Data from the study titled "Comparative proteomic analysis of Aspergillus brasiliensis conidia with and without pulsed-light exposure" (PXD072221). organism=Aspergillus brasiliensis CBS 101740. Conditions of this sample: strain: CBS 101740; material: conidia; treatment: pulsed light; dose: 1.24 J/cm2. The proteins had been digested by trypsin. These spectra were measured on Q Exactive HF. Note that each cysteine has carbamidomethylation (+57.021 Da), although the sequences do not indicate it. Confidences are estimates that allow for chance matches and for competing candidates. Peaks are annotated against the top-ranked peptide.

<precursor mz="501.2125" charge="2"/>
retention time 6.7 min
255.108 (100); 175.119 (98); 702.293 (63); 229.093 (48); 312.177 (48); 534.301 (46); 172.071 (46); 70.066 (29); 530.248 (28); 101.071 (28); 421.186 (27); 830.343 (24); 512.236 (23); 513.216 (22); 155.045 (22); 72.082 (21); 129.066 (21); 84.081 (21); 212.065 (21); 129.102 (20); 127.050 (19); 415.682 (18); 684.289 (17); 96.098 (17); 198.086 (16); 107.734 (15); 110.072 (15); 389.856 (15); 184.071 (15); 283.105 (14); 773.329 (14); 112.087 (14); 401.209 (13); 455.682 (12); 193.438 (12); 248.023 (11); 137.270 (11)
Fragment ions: 101.07 GA-CO internal, 110.07 imm. H, 112.09 imm. R-NH3, 129.07 GA internal, 155.05 b2-NH3, 172.07 b2, 175.12 y1, 212.07 b3-NH3, 229.09 b3, 283.11 b4-NH3, 312.18 y2, 415.68 y7 2+, 512.24 y3-H2O, 513.22 y3-NH3, 530.25 y3, 684.29 y5-H2O, 702.29 y5, 773.33 y6, 830.34 y7
Suggested sequence: GNGAGDW(+31.99)HR, 90%
Calculated mass: 1000.4111 Da
Intensity explained: 58%
Cleavages seen: 6 of 8
Protein match: Uncharacterized protein (ASPBRDRAFT_179032, A0A1L9UH85)
Protein positions: 26-34
Protein's organism: Aspergillus brasiliensis
Neutral mass: 1000.410 Da
Order taken from the database: G1-N2, G5-D6